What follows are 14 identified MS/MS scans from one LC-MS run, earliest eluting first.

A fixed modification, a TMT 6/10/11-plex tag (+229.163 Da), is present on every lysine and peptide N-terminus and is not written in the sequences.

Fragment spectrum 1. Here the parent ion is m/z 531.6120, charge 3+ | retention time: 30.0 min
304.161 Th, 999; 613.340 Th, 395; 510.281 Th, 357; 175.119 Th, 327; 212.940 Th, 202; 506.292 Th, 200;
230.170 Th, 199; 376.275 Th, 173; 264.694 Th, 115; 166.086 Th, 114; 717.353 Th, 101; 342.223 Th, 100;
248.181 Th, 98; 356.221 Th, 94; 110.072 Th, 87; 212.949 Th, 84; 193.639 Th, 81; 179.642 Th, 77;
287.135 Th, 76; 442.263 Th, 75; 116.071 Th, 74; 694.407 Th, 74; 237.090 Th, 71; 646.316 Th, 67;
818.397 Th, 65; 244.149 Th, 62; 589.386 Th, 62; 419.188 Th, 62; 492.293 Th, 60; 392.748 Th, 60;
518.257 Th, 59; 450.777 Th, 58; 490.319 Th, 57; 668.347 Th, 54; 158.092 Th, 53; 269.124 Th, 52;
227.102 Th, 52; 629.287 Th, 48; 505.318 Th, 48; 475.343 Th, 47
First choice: RM(+15.99)IETAQVDER
Est. probability: 99%
Precursor mass error: -3.1 ppm | Cleavages seen: 8 of 10
Fragment annotation: 175.119 -> y1 +R; 304.161 -> y2 +E; 419.188 -> y3 +D; 518.257 -> y4 +V; 646.316 -> y5 +Q; 717.353 -> y6 +A; 818.397 -> y7 +T; 193.639 -> b1++ +R; 158.092 -> y1-NH3; 287.135 -> y2-NH3; 629.287 -> y5-NH3; 510.281 -> p-CH4SO+++; 230.170 -> whole tag

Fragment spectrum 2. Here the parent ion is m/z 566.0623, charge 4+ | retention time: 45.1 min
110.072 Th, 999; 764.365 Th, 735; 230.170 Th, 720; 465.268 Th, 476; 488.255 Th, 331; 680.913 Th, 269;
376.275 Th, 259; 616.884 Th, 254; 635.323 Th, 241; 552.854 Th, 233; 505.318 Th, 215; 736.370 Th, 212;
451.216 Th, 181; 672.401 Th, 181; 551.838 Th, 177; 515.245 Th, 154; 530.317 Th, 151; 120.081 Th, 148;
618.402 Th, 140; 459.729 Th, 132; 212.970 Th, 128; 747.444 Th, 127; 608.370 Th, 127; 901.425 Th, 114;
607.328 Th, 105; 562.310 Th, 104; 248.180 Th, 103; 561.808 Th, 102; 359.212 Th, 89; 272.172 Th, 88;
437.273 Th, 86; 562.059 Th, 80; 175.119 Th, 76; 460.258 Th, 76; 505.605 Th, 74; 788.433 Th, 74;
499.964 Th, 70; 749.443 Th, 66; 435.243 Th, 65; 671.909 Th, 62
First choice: EEFEHQQKELEK
Est. probability: 99%
Precursor mass error: -4.7 ppm | Cleavages seen: 11 of 11
Fragment annotation: 376.275 -> y1 +K; 505.318 -> y2 +E; 618.402 -> y3 +L; 747.444 -> y4 +E; 552.854 -> y5++ +K; 616.884 -> y6++ +Q; 680.913 -> y7++ +Q; 749.443 -> y8++ +H; 499.964 -> y8+++; 359.212 -> b1 +E; 488.255 -> b2 +E; 635.323 -> b3 +F; 764.365 -> b4 +E; 901.425 -> b5 +H; 451.216 -> b5++; 515.245 -> b6++ +Q; 505.605 -> b8+++ +QK; 608.370 -> y6-NH3++; 671.909 -> y7-H2O++; 672.401 -> y7-NH3++; 460.258 -> a2; 607.328 -> a3; 736.370 -> a4; 561.808 -> p-NH3++++; 110.072 -> H immonium; 120.081 -> F immonium; 230.170 -> whole tag; 562.059 -> p-NH3++++ iso1; 562.310 -> p-NH3++++ iso2

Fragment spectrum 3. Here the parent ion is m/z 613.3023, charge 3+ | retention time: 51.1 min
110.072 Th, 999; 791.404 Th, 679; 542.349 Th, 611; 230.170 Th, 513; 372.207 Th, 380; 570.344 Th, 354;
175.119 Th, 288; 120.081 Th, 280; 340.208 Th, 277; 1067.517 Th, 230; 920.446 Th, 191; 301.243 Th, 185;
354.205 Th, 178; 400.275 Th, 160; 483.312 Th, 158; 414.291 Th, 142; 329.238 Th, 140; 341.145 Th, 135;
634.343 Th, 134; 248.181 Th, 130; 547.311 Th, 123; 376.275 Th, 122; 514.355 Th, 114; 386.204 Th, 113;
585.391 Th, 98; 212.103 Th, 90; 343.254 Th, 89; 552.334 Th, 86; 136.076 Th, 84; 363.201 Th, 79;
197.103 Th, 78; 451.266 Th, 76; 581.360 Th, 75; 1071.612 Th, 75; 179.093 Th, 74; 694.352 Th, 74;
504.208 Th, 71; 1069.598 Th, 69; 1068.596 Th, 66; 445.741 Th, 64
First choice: VAM(+15.99)SHFEPNEYIR
Est. probability: 99%
Precursor mass error: -9.8 ppm | Cleavages seen: 10 of 12
Fragment annotation: 175.119 -> y1 +R; 451.266 -> y3 +YI; 694.352 -> y5 +NE; 791.404 -> y6 +P; 920.446 -> y7 +E; 1067.517 -> y8 +F; 329.238 -> b1 +V; 400.275 -> b2 +A; 547.311 -> b3 +M(+15.99); 634.343 -> b4 +S; 386.204 -> b5++ +H; 483.312 -> b3-CH4SO; 570.344 -> b4-CH4SO; 301.243 -> a1; 212.103 -> internal PN; 341.145 -> internal EPN; 504.208 -> internal PNEY; 110.072 -> H immonium; 120.081 -> F immonium; 136.076 -> Y immonium; 230.170 -> whole tag

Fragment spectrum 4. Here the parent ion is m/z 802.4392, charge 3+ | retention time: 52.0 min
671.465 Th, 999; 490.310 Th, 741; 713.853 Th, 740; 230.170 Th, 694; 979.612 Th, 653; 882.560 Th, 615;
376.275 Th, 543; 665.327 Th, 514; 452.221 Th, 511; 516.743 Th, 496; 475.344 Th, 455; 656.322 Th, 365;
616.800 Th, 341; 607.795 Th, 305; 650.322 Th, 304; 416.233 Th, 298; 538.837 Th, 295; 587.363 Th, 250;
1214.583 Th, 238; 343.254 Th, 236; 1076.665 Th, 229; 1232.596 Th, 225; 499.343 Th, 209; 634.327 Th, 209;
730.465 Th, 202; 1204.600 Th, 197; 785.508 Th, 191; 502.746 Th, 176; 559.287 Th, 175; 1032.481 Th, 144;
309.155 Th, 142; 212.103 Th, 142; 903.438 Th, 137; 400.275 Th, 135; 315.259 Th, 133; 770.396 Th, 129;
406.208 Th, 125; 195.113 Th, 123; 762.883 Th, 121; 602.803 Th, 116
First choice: ADSREDEISPPPPNPVVK
Est. probability: 99%
Precursor mass error: -1.9 ppm | Cleavages seen: 11 of 17
Fragment annotation: 376.275 -> y1 +K; 475.344 -> y2 +V; 671.465 -> y4 +PV; 785.508 -> y5 +N; 882.560 -> y6 +P; 979.612 -> y7 +P; 490.310 -> y7++; 1076.665 -> y8 +P; 538.837 -> y8++; 587.363 -> y9++ +P; 416.233 -> b2 +AD; 903.438 -> b6; 452.221 -> b6++; 1032.481 -> b7 +E; 516.743 -> b7++; 1232.596 -> b9 +IS; 616.800 -> b9++; 665.327 -> b10++ +P; 713.853 -> b11++ +P; 770.396 -> b5-H2O; 1214.583 -> b9-H2O; 607.795 -> b9-H2O++; 656.322 -> b10-H2O++; 1204.600 -> a9; 195.113 -> internal PP; 212.103 -> internal PN; 309.155 -> internal PPN; 406.208 -> internal PPPN; 230.170 -> whole tag

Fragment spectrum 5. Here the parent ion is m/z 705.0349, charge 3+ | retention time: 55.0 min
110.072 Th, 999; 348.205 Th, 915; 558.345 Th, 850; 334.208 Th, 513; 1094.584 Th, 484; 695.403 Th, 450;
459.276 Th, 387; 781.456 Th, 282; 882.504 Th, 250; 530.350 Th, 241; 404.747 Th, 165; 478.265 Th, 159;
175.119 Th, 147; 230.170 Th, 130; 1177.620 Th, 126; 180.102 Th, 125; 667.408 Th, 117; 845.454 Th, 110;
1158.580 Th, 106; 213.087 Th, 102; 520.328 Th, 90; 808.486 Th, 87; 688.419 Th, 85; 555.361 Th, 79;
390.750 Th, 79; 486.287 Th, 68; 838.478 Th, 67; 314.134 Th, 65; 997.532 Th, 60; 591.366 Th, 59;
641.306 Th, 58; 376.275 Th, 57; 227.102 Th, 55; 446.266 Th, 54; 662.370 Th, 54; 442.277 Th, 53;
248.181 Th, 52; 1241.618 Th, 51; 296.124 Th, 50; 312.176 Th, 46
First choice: TQVHIM(+15.99)PDTPEIM(+15.99)LAR
Est. probability: 90%
Precursor mass error: -3.9 ppm | Cleavages seen: 7 of 15
Fragment annotation: 175.119 -> y1 +R; 845.454 -> y7; 1158.580 -> y10 +PDT; 459.276 -> b2 +TQ; 558.345 -> b3 +V; 695.403 -> b4 +H; 348.205 -> b4++; 808.486 -> b5 +I; 404.747 -> b5++; 478.265 -> b6++ +M(+15.99); 442.277 -> y4-CH4SO; 555.361 -> y5-CH4SO; 781.456 -> y7-CH4SO; 882.504 -> y8-CH4SO; 997.532 -> y9-CH4SO; 1094.584 -> y10-CH4SO; 1241.618 -> y11-CH4SO; 530.350 -> a3; 667.408 -> a4; 213.087 -> internal PD; 227.102 -> internal PE; 296.124 -> internal PDT-H2O; 314.134 -> internal PDT; 110.072 -> H immonium; 230.170 -> whole tag

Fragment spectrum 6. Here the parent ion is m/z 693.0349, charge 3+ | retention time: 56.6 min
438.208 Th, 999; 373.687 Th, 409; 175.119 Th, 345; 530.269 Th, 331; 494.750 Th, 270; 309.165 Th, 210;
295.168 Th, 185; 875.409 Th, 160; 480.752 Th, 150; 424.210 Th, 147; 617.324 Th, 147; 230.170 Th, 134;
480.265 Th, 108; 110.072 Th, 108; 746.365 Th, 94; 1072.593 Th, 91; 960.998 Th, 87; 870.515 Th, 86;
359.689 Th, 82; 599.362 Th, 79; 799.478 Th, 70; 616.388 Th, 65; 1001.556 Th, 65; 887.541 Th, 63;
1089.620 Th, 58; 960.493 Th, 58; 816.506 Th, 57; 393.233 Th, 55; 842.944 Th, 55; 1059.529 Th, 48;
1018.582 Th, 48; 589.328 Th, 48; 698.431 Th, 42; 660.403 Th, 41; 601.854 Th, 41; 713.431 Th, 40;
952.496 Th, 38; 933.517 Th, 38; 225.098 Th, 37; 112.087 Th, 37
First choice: YSHEEIAMATVTALRR
Est. probability: 99%
Precursor mass error: -7.7 ppm | Cleavages seen: 11 of 15
Fragment annotation: 175.119 -> y1 +R; 616.388 -> y5; 816.506 -> y7 +TV; 887.541 -> y8 +A; 1018.582 -> y9 +M; 1089.620 -> y10 +A; 601.854 -> y11++ +I; 842.944 -> y15++; 393.233 -> b1 +Y; 480.265 -> b2 +S; 617.324 -> b3 +H; 309.165 -> b3++; 746.365 -> b4 +E; 373.687 -> b4++; 875.409 -> b5 +E; 438.208 -> b5++; 494.750 -> b6++ +I; 1059.529 -> b7 +A; 530.269 -> b7++; 599.362 -> y5-NH3; 698.431 -> y6-NH3; 799.478 -> y7-NH3; 870.515 -> y8-NH3; 1001.556 -> y9-NH3; 1072.593 -> y10-NH3; 589.328 -> a3; 225.098 -> internal SH; 110.072 -> H immonium; 112.087 -> R-NH3 immonium; 230.170 -> whole tag

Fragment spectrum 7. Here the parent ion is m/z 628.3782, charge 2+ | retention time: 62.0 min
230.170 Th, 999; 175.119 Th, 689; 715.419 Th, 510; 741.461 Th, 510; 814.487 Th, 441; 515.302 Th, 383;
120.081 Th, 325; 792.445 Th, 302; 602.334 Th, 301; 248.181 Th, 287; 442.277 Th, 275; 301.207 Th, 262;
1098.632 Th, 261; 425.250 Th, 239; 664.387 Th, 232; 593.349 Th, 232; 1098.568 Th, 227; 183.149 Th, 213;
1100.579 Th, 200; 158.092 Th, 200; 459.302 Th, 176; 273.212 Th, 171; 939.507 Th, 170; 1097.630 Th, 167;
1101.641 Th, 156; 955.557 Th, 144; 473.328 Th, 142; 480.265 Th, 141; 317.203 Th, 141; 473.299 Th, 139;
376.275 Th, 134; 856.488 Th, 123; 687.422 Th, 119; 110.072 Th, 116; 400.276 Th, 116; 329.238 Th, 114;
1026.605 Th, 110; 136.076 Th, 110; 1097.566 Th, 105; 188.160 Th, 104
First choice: AVDSLVPIGR
Est. probability: 99%
Precursor mass error: -6.4 ppm | Cleavages seen: 7 of 9
Fragment annotation: 175.119 -> y1 +R; 442.277 -> y4 +PIG; 741.461 -> y7 +SLV; 856.488 -> y8 +D; 955.557 -> y9 +V; 301.207 -> b1 +A; 400.276 -> b2 +V; 515.302 -> b3 +D; 602.334 -> b4 +S; 715.419 -> b5 +L; 814.487 -> b6 +V; 158.092 -> y1-NH3; 425.250 -> y4-NH3; 273.212 -> a1; 687.422 -> a5; 230.170 -> whole tag
Likely also present: SYLAQFAAR [z=2] - 480.265 -> b2; 593.349 -> b3; 664.387 -> b4; 792.445 -> b5; 939.507 -> b6

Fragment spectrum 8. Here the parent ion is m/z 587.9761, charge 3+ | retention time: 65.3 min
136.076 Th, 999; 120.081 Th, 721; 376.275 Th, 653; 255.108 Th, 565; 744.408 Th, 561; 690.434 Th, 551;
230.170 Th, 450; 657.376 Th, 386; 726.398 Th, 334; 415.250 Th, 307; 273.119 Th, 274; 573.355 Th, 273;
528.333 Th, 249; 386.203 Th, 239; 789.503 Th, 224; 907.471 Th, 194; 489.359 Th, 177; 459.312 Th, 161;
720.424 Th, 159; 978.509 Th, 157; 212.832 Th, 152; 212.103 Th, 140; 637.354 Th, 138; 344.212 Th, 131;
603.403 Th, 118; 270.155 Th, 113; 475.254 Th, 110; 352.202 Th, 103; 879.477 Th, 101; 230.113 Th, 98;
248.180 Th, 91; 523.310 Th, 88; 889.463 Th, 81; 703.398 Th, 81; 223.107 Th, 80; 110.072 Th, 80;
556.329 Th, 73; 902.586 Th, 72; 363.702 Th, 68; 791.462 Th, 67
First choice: NALESYAFNM(+15.99)K
Est. probability: 99%
Precursor mass error: -6.1 ppm | Cleavages seen: 10 of 10
Fragment annotation: 376.275 -> y1 +K; 523.310 -> y2 +M(+15.99); 637.354 -> y3 +N; 344.212 -> b1 +N; 415.250 -> b2 +A; 528.333 -> b3 +L; 657.376 -> b4 +E; 744.408 -> b5 +S; 907.471 -> b6 +Y; 978.509 -> b7 +A; 459.312 -> y2-CH4SO; 573.355 -> y3-CH4SO; 720.424 -> y4-CH4SO; 791.462 -> y5-CH4SO; 726.398 -> b5-H2O; 889.463 -> b6-H2O; 879.477 -> a6; 120.081 -> F immonium; 136.076 -> Y immonium; 230.170 -> whole tag

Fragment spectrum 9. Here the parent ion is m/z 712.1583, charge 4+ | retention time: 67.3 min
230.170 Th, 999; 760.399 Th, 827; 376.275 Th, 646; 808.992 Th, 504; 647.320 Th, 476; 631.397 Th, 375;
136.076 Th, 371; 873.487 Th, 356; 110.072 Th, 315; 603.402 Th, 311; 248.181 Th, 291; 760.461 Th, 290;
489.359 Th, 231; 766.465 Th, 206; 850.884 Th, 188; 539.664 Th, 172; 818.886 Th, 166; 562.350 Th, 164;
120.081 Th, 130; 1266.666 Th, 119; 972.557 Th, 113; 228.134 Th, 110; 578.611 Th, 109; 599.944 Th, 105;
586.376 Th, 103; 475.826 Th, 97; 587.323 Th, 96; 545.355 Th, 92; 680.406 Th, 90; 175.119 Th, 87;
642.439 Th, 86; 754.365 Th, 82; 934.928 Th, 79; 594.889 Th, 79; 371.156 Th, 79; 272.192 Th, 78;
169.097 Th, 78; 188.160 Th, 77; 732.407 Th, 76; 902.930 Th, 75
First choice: DSSGALIVQEPPSFVTKPASK
Est. probability: 99%
Precursor mass error: -5.8 ppm | Cleavages seen: 10 of 20
Fragment annotation: 376.275 -> y1 +K; 631.397 -> y4 +PAS; 545.355 -> y6++ +TK; 594.889 -> y7++ +V; 760.461 -> y10++ +PSF; 808.992 -> y11++ +P; 539.664 -> y11+++; 647.320 -> b5; 760.399 -> b6 +L; 873.487 -> b7 +I; 972.557 -> b8 +V; 586.376 -> y7-NH3++; 732.407 -> a6; 169.097 -> internal PA; 228.134 -> internal VQ; 120.081 -> F immonium; 230.170 -> whole tag

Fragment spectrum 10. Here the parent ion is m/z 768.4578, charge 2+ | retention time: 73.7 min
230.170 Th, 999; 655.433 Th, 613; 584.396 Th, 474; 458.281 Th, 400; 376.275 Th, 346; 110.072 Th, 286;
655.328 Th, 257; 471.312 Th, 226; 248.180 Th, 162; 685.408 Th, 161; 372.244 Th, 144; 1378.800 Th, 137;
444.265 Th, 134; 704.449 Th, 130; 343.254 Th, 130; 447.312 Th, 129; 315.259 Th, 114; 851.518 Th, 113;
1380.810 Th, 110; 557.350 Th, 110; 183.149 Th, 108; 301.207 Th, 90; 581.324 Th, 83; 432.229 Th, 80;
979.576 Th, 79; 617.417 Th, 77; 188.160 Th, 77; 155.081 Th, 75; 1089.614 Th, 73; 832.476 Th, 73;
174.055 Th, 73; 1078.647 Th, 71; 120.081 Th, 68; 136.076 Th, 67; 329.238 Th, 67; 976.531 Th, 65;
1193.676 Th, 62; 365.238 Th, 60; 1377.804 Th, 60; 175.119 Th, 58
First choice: LDVQFSGLAK
Est. probability: 99%
Precursor mass error: -7.4 ppm | Cleavages seen: 9 of 9
Fragment annotation: 376.275 -> y1 +K; 447.312 -> y2 +A; 617.417 -> y4 +GL; 704.449 -> y5 +S; 851.518 -> y6 +F; 979.576 -> y7 +Q; 1078.647 -> y8 +V; 1193.676 -> y9 +D; 343.254 -> b1 +L; 458.281 -> b2 +D; 557.350 -> b3 +V; 685.408 -> b4 +Q; 832.476 -> b5 +F; 976.531 -> b7 +SG; 1089.614 -> b8 +L; 315.259 -> a1; 120.081 -> F immonium; 230.170 -> whole tag

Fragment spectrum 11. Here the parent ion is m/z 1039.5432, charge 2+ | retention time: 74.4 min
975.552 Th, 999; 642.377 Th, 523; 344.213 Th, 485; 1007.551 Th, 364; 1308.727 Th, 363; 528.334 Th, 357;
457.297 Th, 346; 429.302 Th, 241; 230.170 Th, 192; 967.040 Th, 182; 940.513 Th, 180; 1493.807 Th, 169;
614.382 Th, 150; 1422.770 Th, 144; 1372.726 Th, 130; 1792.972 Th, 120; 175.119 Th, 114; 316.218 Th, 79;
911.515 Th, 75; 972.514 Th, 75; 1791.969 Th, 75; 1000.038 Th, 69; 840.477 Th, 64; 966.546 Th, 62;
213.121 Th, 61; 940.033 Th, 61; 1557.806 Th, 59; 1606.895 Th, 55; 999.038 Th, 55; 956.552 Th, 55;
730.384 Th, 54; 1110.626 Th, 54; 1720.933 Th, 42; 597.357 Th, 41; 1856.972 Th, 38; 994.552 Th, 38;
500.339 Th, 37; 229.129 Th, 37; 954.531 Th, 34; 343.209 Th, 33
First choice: NIANPTAM(+15.99)LLSASNM(+15.99)LR
Est. probability: 90%
Precursor mass error: -6.9 ppm | Cleavages seen: 7 of 16
Fragment annotation: 175.119 -> y1 +R; 344.213 -> b1 +N; 457.297 -> b2 +I; 528.334 -> b3 +A; 642.377 -> b4 +N; 840.477 -> b6 +PT; 911.515 -> b7 +A; 730.384 -> y7-CH4SO; 956.552 -> y9-CH4SO; 1372.726 -> y13-CH4SO; 1557.806 -> y15-CH4SO; 994.552 -> b8-CH4SO; 316.218 -> a1; 429.302 -> a2; 500.339 -> a3; 614.382 -> a4; 1007.551 -> p-CH4SO++; 230.170 -> whole tag

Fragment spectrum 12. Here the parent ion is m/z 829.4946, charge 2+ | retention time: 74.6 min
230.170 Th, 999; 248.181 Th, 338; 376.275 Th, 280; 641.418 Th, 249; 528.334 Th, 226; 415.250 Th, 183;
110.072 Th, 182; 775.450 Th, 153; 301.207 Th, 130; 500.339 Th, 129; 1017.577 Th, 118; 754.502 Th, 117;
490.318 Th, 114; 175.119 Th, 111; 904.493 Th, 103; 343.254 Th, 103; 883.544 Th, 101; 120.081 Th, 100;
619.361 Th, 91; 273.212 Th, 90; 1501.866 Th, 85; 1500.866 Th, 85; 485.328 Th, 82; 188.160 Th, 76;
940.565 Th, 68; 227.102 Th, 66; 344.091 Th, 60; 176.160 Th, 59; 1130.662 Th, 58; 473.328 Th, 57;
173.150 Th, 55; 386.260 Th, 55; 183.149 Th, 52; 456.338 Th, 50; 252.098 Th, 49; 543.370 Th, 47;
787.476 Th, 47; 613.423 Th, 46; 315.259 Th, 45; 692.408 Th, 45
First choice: ANLLLEGVENK
Est. probability: 99%
Precursor mass error: -4.2 ppm | Cleavages seen: 10 of 10
Fragment annotation: 376.275 -> y1 +K; 490.318 -> y2 +N; 619.361 -> y3 +E; 775.450 -> y5 +GV; 904.493 -> y6 +E; 1017.577 -> y7 +L; 1130.662 -> y8 +L; 301.207 -> b1 +A; 415.250 -> b2 +N; 528.334 -> b3 +L; 641.418 -> b4 +L; 754.502 -> b5 +L; 883.544 -> b6 +E; 940.565 -> b7 +G; 273.212 -> a1; 500.339 -> a3; 613.423 -> a4; 230.170 -> whole tag

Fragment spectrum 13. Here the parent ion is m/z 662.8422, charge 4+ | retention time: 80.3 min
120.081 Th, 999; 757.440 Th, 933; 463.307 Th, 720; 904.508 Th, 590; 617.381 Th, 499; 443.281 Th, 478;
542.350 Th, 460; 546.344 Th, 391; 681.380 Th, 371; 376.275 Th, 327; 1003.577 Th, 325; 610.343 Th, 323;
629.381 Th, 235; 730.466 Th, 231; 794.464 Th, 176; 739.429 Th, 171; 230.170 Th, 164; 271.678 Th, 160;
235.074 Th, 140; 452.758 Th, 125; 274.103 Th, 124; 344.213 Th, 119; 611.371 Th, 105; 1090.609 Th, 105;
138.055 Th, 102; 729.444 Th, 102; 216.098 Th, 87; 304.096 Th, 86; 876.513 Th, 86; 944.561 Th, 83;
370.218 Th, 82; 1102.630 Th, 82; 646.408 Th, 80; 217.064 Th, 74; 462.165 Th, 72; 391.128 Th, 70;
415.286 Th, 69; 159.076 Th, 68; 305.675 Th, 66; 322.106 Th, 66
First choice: NVVSQFVSSM(+15.99)SASADVLAM(+15.99)SK
Est. probability: 99%
Precursor mass error: -7.8 ppm | Cleavages seen: 13 of 20
Fragment annotation: 376.275 -> y1 +K; 463.307 -> y2 +S; 610.343 -> y3 +M(+15.99); 305.675 -> y3++; 681.380 -> y4 +A; 794.464 -> y5 +L; 344.213 -> b1 +N; 443.281 -> b2 +V; 542.350 -> b3 +V; 629.381 -> b4 +S; 757.440 -> b5 +Q; 904.508 -> b6 +F; 1003.577 -> b7 +V; 1090.609 -> b8 +S; 546.344 -> y3-CH4SO; 617.381 -> y4-CH4SO; 730.466 -> y5-CH4SO; 876.513 -> y6-NH3; 944.561 -> y7-CH4SO; 1102.630 -> y9-CH4SO; 611.371 -> b4-H2O; 739.429 -> b5-H2O; 415.286 -> a2; 729.444 -> a5; 159.076 -> internal SA; 216.098 -> internal SQ; 217.064 -> internal SM(+15.99)-H2O; 235.074 -> internal SM(+15.99); 274.103 -> internal SAD; 304.096 -> internal SSM(+15.99)-H2O; 322.106 -> internal SSM(+15.99); 120.081 -> F immonium; 230.170 -> whole tag

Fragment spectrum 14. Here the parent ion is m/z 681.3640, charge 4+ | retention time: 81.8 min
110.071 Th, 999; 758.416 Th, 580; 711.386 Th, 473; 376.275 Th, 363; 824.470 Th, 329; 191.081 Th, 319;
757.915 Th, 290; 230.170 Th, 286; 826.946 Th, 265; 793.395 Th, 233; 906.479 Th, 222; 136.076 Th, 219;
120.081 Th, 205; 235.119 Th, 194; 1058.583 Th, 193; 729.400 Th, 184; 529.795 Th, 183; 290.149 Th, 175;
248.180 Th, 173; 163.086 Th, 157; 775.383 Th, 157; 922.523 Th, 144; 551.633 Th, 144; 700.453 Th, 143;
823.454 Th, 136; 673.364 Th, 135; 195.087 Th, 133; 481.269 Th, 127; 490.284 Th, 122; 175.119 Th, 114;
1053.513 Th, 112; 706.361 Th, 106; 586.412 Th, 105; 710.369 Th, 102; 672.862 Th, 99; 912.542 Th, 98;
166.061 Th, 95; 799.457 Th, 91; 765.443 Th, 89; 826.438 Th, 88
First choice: LM(+15.99)SESLM(+15.99)LVTALNPHIGYDK
Est. probability: 99%
Precursor mass error: -8.0 ppm | Cleavages seen: 11 of 19
Fragment annotation: 376.275 -> y1 +K; 711.386 -> y4 +GYD; 824.470 -> y5 +I; 481.269 -> y6++ +H; 1058.583 -> y7 +P; 529.795 -> y7++; 729.400 -> y11++; 490.284 -> b2 +LM(+15.99); 706.361 -> b4 +SE; 793.395 -> b5 +S; 906.479 -> b6 +L; 1053.513 -> b7 +M(+15.99); 775.383 -> b5-H2O; 235.119 -> internal PH; 110.071 -> H immonium; 136.076 -> Y immonium; 230.170 -> whole tag

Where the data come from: The biological material was derived from Equus caballus. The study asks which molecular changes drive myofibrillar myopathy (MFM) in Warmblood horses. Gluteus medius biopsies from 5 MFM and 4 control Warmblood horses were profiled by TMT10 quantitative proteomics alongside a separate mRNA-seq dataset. Snap-frozen gluteal muscle in RIPA buffer; FASP trypsin digest; C18 desalting; TMT10 labelling, pooled; OFFGEL fractionation into 12 fractions; EASY-nLC 1200 C18 nano-LC; Q Exactive HF-X, top 20 HCD. Experimental condition: strain: Warmblood; material: gluteus medius muscle; mixed groups: myofibrillar myopathy and control horses in one TMT10 set; extract: RIPA buffer protein extract, tryptic peptides. Proteins were proteolysed with trypsin.